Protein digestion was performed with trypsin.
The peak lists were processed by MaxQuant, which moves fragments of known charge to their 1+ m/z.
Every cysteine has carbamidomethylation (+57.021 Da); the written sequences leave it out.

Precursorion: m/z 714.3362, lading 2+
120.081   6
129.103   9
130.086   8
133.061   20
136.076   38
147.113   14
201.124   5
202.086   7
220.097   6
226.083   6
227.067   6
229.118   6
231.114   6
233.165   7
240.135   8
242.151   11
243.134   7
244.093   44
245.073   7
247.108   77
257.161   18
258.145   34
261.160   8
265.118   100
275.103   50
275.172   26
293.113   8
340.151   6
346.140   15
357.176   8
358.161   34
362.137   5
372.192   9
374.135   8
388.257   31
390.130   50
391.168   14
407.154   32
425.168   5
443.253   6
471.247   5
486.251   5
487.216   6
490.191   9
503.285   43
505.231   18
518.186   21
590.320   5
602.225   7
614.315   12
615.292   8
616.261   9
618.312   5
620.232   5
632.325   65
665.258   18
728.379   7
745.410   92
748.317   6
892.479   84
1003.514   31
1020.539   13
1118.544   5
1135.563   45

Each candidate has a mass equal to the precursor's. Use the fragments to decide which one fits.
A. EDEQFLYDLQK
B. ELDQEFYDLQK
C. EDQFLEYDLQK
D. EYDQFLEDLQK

The answer is D. Matched b and y ions by option: 5 for A, 6 for B, 5 for C and 10 for D.

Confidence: 99%
Ion assignments: imm(F) (120.081), y1-H2O (129.103), y1-NH3 (130.086), imm(Y) (136.076), y1 (147.113), DL-CO internal (201.124), DL internal (229.118), FL-CO internal (233.165), LQ internal (242.151), LE internal (243.134), DQ internal (244.093), y2-H2O (257.161), y2-NH3 (258.145), FL internal (261.160), a2 (265.118), b2-H2O (275.103), y2 (275.172), b2 (293.113), LED-H2O internal (340.151), DLQ internal (357.176), LED internal (358.161), y3 (388.257), b3-H2O (390.130), YDQ internal (407.154), LEDL internal (471.247), y4 (503.285), FLED internal (505.231), b4-H2O (518.186), y5-H2O (614.315), y5 (632.325), b5-H2O (665.258), y6-NH3 (728.379), y6 (745.410), y7 (892.479), y8-NH3 (1003.514), y8 (1020.539), y9-NH3 (1118.544), y9 (1135.563)